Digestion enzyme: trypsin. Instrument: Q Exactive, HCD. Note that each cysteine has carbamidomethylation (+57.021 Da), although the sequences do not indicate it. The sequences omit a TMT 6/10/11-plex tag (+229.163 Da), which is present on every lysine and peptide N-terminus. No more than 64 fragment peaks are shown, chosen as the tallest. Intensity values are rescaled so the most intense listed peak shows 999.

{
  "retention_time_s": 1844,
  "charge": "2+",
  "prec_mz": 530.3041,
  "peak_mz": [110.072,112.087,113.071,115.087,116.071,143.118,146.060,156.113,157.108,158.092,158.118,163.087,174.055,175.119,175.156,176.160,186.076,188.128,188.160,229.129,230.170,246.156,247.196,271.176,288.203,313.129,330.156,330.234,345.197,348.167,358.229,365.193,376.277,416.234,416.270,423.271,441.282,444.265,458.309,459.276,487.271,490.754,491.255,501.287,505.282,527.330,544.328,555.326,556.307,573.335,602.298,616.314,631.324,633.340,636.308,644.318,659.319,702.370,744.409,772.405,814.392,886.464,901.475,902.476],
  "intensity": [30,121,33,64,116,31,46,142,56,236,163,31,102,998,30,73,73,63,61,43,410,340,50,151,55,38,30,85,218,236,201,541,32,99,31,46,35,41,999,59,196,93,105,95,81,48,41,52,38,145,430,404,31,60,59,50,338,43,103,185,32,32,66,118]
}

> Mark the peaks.
ion	m/z
y1+	175.119
y2+	288.203
y4+	458.309
y5+	573.335
b1+	358.229
b2+	487.271
b3+	602.298
b4+	659.319
b5+	772.405
y1-H2O+	157.108
y1-NH3+	158.092
y2-NH3+	271.176
y4-NH3+	441.282
y5-NH3+	556.307
a1+	330.234
a2+	459.276
a4+	631.324
a5+	744.409
imm(R-NH3)	112.087
tag ion	230.170

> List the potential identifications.
QEN[+0.9840]GILR
Confidence in the match: confident
Alternatives: none